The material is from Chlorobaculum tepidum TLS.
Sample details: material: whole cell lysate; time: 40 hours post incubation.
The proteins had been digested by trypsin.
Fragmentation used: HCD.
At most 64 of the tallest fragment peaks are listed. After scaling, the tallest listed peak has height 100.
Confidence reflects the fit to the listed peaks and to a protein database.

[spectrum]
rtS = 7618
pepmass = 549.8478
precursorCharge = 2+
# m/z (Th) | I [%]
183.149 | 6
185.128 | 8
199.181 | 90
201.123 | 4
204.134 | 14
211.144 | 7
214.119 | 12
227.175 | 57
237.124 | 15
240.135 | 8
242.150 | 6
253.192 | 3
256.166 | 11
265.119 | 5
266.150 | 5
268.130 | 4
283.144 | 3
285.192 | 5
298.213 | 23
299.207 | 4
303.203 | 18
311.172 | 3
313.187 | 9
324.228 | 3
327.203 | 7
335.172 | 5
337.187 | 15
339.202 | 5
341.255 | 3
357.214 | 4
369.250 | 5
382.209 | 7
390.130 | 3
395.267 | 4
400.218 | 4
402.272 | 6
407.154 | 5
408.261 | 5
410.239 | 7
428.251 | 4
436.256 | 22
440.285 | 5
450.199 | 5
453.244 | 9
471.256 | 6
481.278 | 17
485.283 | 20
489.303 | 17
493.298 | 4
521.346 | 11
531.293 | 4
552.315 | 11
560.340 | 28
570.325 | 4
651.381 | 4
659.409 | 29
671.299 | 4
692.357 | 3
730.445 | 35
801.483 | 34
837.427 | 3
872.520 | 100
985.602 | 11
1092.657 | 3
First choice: LLAAAVASVVGK
Confidence in the match: 99%
Modifications: none
Protein: DNA-dependent ATPase, SNF2 family protein (CT0906, Q8KDY8)
Species: Chlorobaculum tepidum
Neutral mass: 1097.681 Da
Residues whose order the peaks leave open: G11-K12
What each peak is:
mz,ion
872.520,y10
199.181,a2
227.175,b2
730.445,y8
801.483,y9
659.409,y7
560.340,y6
298.213,b3
303.203,y3
489.303,y5
204.134,y2
214.119,internal-AAA
256.166,internal-LAA
521.346,b6-H2O
985.602,y11
313.187,internal-AAAV
185.128,internal-LA
327.203,internal-LAAA
402.272,y4
242.150,internal-AAV
369.250,b4
440.285,b5
285.192,y3-H2O
357.214,y8-NH3^2+
428.251,y10-NH3^2+
341.255,a4